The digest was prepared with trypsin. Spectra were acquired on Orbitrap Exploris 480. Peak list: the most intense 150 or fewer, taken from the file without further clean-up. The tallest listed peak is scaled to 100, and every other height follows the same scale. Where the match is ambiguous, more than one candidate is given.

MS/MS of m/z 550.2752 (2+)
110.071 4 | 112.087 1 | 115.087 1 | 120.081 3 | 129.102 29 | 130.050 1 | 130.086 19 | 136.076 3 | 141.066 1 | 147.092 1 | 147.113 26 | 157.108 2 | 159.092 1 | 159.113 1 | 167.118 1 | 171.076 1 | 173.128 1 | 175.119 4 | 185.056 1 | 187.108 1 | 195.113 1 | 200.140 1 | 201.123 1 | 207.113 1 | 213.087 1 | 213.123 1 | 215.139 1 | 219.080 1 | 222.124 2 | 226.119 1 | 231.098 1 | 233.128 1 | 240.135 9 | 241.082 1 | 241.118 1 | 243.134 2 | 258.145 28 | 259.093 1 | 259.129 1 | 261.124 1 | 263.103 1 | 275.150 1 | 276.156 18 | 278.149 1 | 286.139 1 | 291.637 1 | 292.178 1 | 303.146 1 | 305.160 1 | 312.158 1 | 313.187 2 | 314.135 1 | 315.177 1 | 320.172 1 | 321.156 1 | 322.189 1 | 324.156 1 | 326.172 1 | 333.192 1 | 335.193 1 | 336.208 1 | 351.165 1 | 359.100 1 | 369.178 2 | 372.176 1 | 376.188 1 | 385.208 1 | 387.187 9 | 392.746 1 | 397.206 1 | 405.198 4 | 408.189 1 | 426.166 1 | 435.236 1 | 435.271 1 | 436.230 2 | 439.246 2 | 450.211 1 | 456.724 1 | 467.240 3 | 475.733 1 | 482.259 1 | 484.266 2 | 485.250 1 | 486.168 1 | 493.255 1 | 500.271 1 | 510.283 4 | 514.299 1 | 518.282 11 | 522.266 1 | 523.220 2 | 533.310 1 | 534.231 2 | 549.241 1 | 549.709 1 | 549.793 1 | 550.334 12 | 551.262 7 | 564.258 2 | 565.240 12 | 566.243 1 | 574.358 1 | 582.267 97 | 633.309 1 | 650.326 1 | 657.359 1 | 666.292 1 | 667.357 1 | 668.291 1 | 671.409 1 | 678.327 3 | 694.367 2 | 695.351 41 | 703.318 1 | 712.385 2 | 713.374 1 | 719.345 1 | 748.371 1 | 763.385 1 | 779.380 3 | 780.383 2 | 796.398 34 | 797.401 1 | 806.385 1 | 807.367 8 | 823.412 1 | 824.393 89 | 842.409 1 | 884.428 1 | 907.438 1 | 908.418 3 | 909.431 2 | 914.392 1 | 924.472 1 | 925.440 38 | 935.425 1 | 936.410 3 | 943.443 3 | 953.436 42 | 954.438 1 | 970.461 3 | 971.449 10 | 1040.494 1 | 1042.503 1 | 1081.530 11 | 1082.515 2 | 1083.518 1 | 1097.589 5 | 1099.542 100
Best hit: RYFDIEEK
Conf.: 99%
Theoretical neutral mass: 1098.5346 Da; Precursor error: +1.2 ppm; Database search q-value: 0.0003
Ion assignments:
112.09: Imm-R-NH3
120.08: Imm-F
129.10: y1-H2O
130.09: y1-NH3
136.08: Imm-Y
147.11: y1
215.14: int IE-CO
231.10: int EE-CO
241.08: int EE-H2O
243.13: int IE
258.15: y2-H2O
259.09: int EE
259.13: y2-NH3
263.10: int FD
276.16: y2
291.64: b4 2+
292.18: a2
303.15: b2-NH3
320.17: b2
372.18: int IEE
376.19: int FDI
387.19: y3-H2O
405.20: y3
426.17: int YFD
439.25: a3
450.21: b3-NH3
467.24: b3
500.27: y4-H2O
518.28: y4
564.26: b4-H2O
565.24: b4-NH3
566.24: b4-NH3 isotope
582.27: b4
633.31: y5
667.36: a5
678.33: b5-NH3
695.35: b5
796.40: a6
797.40: a6 isotope
806.39: b6-H2O
807.37: b6-NH3
824.39: b6
925.44: a7
935.43: b7-H2O
936.41: b7-NH3
943.44: y7
953.44: b7
954.44: b7 isotope
1099.54: prec